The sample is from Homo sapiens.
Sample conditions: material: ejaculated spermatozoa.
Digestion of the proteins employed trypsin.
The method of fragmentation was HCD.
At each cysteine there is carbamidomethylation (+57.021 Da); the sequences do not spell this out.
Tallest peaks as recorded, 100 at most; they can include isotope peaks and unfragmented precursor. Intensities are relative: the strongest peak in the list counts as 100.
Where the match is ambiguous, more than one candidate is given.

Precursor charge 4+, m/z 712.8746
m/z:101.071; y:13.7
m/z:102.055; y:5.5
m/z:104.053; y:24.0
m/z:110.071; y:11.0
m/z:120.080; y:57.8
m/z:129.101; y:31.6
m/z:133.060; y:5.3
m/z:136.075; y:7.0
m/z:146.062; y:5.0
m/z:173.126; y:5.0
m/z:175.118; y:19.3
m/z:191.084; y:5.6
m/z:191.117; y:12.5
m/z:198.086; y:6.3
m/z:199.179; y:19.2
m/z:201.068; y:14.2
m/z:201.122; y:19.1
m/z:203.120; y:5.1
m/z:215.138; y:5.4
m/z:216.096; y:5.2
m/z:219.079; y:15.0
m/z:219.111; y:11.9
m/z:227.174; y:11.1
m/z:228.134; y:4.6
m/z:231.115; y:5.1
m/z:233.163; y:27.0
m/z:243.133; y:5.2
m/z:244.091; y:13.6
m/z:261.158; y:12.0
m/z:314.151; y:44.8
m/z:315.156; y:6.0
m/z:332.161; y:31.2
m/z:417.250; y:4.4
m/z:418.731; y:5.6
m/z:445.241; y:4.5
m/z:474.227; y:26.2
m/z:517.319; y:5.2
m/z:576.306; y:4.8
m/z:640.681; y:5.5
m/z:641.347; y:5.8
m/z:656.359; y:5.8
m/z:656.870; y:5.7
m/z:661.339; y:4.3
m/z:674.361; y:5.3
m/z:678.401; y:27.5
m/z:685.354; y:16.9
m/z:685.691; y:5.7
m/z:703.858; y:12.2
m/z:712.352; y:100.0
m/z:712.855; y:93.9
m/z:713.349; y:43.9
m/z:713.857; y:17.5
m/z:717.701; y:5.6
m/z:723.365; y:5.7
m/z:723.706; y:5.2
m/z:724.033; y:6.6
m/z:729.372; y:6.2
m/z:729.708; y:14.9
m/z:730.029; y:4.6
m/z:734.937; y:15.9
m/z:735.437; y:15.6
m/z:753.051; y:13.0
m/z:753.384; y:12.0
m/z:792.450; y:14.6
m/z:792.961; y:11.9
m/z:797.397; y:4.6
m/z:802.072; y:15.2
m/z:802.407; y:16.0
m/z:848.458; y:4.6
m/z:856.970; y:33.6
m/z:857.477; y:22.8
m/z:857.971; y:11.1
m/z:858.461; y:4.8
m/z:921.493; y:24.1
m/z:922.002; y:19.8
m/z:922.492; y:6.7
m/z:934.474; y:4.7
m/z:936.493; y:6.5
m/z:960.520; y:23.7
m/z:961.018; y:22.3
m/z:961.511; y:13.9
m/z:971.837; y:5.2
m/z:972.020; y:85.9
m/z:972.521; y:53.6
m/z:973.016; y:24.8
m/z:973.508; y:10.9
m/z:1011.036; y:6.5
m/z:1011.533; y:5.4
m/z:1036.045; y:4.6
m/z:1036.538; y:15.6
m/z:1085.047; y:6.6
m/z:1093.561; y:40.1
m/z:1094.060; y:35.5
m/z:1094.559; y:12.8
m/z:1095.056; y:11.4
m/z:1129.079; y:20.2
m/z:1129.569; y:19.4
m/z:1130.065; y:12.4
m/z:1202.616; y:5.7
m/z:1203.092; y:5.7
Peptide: MSLIFAN(deam)QTEEDILVRKELEEIAR [60%]; or MSLIFANQ(deam)TEEDILVRKELEEIAR [40%]
Too few site-determining ions to place the modification firmly.
Taxon: Homo sapiens
What each peak is for the leading candidate: y16(2+) at 972.020, imm. F at 120.080, y16(2+) isotope at 972.521, b3-18 at 314.151, y18(2+) at 1093.561, y18(2+) isotope at 1094.060, y14(2+) at 856.970, b3 at 332.161, y11(2+) at 678.401, int(IF-28) at 233.163, y16(2+) 2nd isotope at 973.016, y15(2+) at 921.493, imm. M at 104.053, y14(2+) isotope at 857.477, y19(2+) at 1129.079, y15(2+) isotope at 922.002, y1 at 175.118, int(LI-28) at 199.179, int(SL) at 201.122, y20(3+) isotope at 802.407, y12(2+) at 734.937, y12(2+) isotope at 735.437, y20(3+) at 802.072, b2 at 219.079, y18(3+) isotope at 729.708, y13(2+) at 792.450, b2-18 at 201.068, imm. Q at 101.071, int(N(deam)Q) at 244.091, y19(3+) at 753.051, y18(2+) 2nd isotope at 1094.559, int(FA-28) at 191.117, y19(3+) isotope at 753.384, int(IF) at 261.158, int(FA) at 219.111, y18(2+) 3rd isotope at 1095.056, y14(2+) 2nd isotope at 857.971, int(LI) at 227.174, y18-17(2+) at 1085.047, y18(3+) at 729.372, b3-18 isotope at 315.156, y20(2+) at 1202.616, a2 at 191.084, imm. E at 102.055, int(EL-28) at 215.138, int(N(deam)Q-28) at 216.096, int(EL) at 243.133, int(SL-28) at 173.126, y17(2+) at 1036.045, y14-17(2+) at 848.458, b4 at 445.241, a4 at 417.250